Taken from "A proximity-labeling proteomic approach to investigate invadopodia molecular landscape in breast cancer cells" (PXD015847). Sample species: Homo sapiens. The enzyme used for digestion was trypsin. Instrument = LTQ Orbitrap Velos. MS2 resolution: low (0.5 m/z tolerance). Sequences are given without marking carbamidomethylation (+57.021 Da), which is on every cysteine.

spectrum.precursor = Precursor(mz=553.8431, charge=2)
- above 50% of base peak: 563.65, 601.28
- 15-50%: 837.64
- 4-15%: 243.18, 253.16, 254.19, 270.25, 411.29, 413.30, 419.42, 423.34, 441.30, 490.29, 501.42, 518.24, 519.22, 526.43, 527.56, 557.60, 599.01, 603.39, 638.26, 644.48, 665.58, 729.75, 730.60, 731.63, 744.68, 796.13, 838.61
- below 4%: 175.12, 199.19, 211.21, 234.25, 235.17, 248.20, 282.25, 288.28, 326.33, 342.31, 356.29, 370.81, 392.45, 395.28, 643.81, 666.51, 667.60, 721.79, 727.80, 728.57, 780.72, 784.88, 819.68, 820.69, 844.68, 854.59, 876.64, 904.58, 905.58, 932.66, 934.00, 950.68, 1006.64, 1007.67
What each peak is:
  175.12 y_1
  253.16 b_2-NH3
  370.81 y_6^2
  419.42 y_7^2
  490.29 y_4
  603.39 y_5
  837.64 y_7
  838.61 y_7 13C
  932.66 b_8
Proposed peptides:
  IRPHITTLR, probability 90%
Chemical formula: C49H87N17O12; Monoisotopic mass: 1105.6720 Da; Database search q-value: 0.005; Protein's organism: Homo sapiens; Measured neutral mass: 1105.672 Da; Stretches of unproven order: I1-R2, T6-L8